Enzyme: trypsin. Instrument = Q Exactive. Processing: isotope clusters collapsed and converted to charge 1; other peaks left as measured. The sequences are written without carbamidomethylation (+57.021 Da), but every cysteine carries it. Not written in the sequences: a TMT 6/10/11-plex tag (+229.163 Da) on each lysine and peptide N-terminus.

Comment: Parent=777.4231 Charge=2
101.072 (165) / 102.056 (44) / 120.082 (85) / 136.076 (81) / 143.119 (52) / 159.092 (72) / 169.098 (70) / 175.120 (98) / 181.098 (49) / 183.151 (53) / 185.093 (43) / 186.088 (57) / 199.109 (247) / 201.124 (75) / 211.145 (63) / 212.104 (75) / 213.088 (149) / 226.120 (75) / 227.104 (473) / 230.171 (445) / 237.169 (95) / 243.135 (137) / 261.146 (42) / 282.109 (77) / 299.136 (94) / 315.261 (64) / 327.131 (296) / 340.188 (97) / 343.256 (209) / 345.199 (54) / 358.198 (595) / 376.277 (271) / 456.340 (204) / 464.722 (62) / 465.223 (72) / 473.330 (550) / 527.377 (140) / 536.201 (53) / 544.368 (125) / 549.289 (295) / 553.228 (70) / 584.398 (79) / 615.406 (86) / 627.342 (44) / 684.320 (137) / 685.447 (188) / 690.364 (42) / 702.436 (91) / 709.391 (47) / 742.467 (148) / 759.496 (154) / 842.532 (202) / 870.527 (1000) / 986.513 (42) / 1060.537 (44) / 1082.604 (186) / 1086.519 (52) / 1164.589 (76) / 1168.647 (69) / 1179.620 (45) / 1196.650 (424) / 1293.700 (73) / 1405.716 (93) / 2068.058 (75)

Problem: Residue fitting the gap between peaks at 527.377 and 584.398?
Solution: The spacing of 57.021 matches glycine (G), whose residue mass is 57.021.

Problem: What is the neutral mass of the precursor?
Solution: The m/z less the proton mass (1.00728), all multiplied by 2, is 1552.832 Da.

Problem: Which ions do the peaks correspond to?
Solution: 261.15 -> y2 +EL, 358.20 -> y3 +P, 684.32 -> y6 +PDN, 343.26 -> b1 +L, 456.34 -> b2 +I, 527.38 -> b3 +A, 584.40 -> b4 +G, 685.45 -> b5 +T, 742.47 -> b6 +G, 870.53 -> b7 +Q, 1082.60 -> b9 +PD, 1196.65 -> b10 +N, 1293.70 -> b11 +P, 243.14 -> y2-H2O, 340.19 -> y3-H2O, 1179.62 -> b10-NH3, 1405.72 -> b12-NH3, 315.26 -> a1, 842.53 -> a7, 185.09 -> int PD-CO, 186.09 -> int GQ, 199.11 -> int PE-CO, 212.10 -> int NP, 213.09 -> int PD, 226.12 -> int QP, 227.10 -> int PE, 327.13 -> int PDN, 553.23 -> int PDNPE, 101.07 -> imm Q, 102.06 -> imm E, 230.17 -> intact tag

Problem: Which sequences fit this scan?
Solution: LIAGTGQPDNPEL (very strong)

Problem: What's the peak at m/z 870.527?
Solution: It is b7 at m/z 870.527: the first 7 residues (LIAGTGQ), charge 1+.

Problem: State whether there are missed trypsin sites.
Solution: Missed sites: 0.

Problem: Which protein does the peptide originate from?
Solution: peptidylprolyl isomerase (H16_A1514, Q0KBH5), residues 42 to 54.

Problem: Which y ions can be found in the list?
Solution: y2, y3 and y6.